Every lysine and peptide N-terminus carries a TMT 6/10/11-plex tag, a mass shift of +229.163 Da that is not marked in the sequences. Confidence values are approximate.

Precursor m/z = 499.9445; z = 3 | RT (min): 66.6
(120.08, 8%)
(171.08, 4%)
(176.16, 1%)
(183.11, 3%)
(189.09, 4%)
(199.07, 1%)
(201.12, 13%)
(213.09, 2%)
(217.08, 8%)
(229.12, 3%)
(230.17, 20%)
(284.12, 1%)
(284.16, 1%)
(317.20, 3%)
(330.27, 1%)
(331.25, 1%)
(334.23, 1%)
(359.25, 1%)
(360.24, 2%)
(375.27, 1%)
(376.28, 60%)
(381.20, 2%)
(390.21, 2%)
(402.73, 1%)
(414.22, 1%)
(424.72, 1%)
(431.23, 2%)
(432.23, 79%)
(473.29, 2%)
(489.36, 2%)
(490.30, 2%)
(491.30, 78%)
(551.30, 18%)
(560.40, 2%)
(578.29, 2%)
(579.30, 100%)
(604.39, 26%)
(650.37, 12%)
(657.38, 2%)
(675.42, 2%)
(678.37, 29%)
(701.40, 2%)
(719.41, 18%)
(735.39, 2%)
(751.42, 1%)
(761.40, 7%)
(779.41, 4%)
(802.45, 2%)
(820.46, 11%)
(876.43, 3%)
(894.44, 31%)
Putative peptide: SDFVTDLDK (very strong)
Molecular formula: C61[13C]8H110N12[15N]2O22 | Calculated mass: 1496.8128 Da | Mass error: -0.8 ppm | Share of listed intensity explained: 93% | Backbone bonds with an ion: 8 of 8 | Protein match: Coatomer subunit epsilon (epsilonCOP, Q9Y0Y5) | Species: Drosophila melanogaster | Neutral mass: 1496.812 Da | Residues the ladder does not order: none
Identified fragments: 120.08 [immonium F]; 183.11 [int(VT-H2O)]; 189.09 [int(TD-CO)]; 199.07 [int(TD-H2O)]; 201.12 [int(VT)]; 217.08 [int(TD)]; 229.12 [int(DL)]; 230.17 [intact tag]; 317.20 [b1+]; 359.25 [y1-NH3+]; 376.28 [y1+]; 414.22 [b2-H2O+]; 432.23 [b2+]; 473.29 [y2-H2O+]; 491.30 [y2+]; 551.30 [a3+]; 579.30 [b3+]; 604.39 [y3+]; 650.37 [a4+]; 678.37 [b4+]; 701.40 [y4-H2O+]; 719.41 [y4+]; 751.42 [a5+]; 761.40 [b5-H2O+]; 779.41 [b5+]; 802.45 [y5-H2O+]; 820.46 [y5+]; 876.43 [b6-H2O+]; 894.44 [b6+]

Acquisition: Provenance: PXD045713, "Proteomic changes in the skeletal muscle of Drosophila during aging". organism=Drosophila melanogaster. Conditions of this sample: run type: fraction series; strain: w1118; material: thorax (skeletal muscle), male; mixed conditions: age 1 week and 8 weeks; fraction: 10. The protein sample was treated with trypsin for digestion. Acquired on Orbitrap Fusion with HCD.